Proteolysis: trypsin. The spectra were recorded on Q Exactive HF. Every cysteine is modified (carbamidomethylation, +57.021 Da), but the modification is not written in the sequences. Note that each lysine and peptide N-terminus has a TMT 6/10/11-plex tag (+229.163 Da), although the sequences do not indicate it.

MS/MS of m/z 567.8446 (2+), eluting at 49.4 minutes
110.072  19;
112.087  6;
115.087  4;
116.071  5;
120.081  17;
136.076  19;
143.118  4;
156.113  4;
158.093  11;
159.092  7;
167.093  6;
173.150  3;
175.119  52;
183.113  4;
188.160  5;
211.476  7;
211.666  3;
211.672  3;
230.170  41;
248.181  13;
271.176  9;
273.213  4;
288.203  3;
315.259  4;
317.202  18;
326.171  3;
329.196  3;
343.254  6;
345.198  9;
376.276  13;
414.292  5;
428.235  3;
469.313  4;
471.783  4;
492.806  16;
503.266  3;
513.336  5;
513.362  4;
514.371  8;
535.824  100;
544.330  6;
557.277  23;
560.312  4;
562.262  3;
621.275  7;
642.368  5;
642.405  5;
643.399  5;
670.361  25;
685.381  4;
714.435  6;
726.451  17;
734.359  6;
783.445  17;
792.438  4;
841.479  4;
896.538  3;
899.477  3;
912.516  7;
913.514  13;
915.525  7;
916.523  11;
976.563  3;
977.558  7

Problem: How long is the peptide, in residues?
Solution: Length: 9 residues.

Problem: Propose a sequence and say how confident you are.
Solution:
* IGSGVAVFR [near certain]

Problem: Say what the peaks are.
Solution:
* 175.119 = y1
* 792.438 = y8
* 343.254 = b1
* 544.330 = b4
* 643.399 = b5
* 714.435 = b6
* 158.093 = y1-NH3
* 315.259 = a1
* 112.087 = R-NH3 immonium
* 120.081 = F immonium
* 230.170 = cleaved tag

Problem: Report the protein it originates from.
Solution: Xaa-Pro aminopeptidase (Synpcc7942_0075, Q31S62), residues 19 to 27.